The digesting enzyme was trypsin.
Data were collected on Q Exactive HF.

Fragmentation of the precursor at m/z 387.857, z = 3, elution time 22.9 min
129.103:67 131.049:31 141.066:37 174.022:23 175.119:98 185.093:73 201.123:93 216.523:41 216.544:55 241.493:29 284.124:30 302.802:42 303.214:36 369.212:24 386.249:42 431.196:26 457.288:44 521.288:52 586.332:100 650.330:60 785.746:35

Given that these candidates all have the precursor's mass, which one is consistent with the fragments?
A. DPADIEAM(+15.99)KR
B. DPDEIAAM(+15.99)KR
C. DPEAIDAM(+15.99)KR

Final answer: A, DPADIEAM(+15.99)KR.

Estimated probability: 99%
Matched peaks: 175.119 y1 | 303.214 y2 | 521.288 y4 | 650.330 y5 | 284.124 b3 | 386.249 y3-CH4SO | 457.288 y4-CH4SO | 586.332 y5-CH4SO | 185.093 a2